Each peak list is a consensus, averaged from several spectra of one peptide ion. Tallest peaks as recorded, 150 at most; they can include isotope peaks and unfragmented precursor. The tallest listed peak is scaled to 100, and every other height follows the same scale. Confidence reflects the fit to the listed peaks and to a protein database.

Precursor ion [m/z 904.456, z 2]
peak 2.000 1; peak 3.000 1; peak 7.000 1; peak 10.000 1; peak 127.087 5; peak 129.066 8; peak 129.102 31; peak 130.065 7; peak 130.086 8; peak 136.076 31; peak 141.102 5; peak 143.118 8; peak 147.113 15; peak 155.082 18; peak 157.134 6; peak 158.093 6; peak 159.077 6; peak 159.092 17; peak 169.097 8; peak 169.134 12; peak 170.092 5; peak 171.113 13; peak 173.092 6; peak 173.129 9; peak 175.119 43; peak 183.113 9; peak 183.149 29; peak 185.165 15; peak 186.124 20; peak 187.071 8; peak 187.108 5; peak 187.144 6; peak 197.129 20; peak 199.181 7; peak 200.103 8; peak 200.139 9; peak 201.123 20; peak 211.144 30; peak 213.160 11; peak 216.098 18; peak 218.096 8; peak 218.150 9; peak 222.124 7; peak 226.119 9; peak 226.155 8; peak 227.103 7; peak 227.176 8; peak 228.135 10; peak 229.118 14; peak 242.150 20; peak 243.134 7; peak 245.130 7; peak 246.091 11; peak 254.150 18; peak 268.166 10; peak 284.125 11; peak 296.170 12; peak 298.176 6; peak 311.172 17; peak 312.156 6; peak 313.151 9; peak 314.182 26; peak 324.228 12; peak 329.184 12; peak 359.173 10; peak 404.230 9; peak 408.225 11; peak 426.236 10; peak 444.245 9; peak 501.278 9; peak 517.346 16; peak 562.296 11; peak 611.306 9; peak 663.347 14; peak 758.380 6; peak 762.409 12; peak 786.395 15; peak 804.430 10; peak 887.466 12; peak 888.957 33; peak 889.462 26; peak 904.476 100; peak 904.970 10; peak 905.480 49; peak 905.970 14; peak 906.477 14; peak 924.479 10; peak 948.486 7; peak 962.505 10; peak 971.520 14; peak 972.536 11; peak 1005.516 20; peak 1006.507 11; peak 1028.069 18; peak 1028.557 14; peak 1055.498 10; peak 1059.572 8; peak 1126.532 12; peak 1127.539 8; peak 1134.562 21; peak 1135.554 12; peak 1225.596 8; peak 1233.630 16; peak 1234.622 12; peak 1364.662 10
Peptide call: GTITAMVEGWVTSAWAK (high, 99%)
Modified residues: none
Bond coverage: 12 of 16
Species: Escherichia coli
Order not fixed by the main ion series: G1-T2, I3-A5, S13-A14
Peak labels: 129.102 = y1-H2O, 130.086 = y1-NH3, 147.113 = y1, 159.077 = b2, 159.092 = W immonium, 200.139 = y2-H2O, 201.123 = y2-NH3, 218.150 = y2, 254.150 = b3-H2O, 404.230 = y3, 426.236 = b5-H2O, 444.245 = b5, 562.296 = y5, 663.347 = y6, 762.409 = y7, 948.486 = y8, 1005.516 = y9, 1006.507 = y9 iso1, 1134.562 = y10, 1135.554 = y10 iso1, 1233.630 = y11, 1234.622 = y11 iso1, 1364.662 = y12

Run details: Organism: Escherichia coli. For these spectra the fragmentation method was HCD.